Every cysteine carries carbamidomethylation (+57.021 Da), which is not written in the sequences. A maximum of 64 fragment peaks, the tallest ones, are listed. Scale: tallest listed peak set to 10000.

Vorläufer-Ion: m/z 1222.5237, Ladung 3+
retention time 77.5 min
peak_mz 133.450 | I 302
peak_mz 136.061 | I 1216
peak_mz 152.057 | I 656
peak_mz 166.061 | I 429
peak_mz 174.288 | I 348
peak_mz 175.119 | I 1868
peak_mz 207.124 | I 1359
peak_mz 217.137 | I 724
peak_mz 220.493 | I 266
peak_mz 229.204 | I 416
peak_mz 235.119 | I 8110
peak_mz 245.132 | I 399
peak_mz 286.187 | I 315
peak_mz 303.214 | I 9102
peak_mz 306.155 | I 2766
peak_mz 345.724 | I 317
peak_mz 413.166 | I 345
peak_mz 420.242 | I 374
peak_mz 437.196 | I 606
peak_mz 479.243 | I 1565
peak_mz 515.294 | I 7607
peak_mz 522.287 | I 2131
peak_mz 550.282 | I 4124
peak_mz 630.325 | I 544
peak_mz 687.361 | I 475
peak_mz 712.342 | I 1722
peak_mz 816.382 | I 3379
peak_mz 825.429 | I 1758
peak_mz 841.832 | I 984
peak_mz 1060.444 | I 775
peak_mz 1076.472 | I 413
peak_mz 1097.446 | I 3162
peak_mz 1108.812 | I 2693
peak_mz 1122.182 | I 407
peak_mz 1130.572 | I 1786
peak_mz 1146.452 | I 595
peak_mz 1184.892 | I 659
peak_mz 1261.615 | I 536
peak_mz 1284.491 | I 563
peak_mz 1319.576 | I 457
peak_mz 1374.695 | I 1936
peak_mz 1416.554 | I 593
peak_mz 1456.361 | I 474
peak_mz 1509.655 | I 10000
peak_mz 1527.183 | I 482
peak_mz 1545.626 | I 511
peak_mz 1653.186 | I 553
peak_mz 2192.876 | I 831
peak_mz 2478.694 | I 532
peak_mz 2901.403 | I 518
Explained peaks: y1 175.119 | internal PH-CO 207.124 | a2 217.137 | internal PH 235.119 | b2 245.132 | y2-NH3 286.187 | y2 303.214 | internal PHA 306.155 | internal PEDA 413.166 | b4 479.243 | y4 515.294 | a5 522.287 | b5 550.282 | y5 630.325 | y7 816.382 | y15-H3PO4++ 841.832 | y9 1060.444 | y20-H3PO4++ 1097.446 | b12 1261.615 | b13 1374.695 | y13-H3PO4 1416.554 | y28-H3PO4++ 1509.655
Ranked matches:
1) MLPHAPGVQMQAIPEDAVHEDS(+79.97)GDEDGEDPDKR (90%)
PTMs: phosphorylation on S22
Formula: C148H230N43O60PS2
Calculated mass: 3664.5447 Da
Matched intensity: 75%
Bond coverage: 11 of 32
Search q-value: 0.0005
Taxon: Homo sapiens
Precursor neutral mass: 3664.549 Da
Order not fixed by the main ion series: M1-L2, P3-H4, P6-A12, P14-D24, E25-D26, G27-E28, P30-D31

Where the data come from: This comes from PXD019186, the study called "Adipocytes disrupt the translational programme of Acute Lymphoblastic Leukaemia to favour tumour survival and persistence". In terms of species, the sample is from Homo sapiens. Recorded for this sample: strain: Nalm-6; material: leukaemia cells isolated from co-culture; health: acute lymphoblastic leukaemia; medium: RPMI 1640 with 10% FBS; extract: phosphopeptides (TiO2 enrichment). The proteins had been digested by trypsin. The instrument in this experiment was Q Exactive.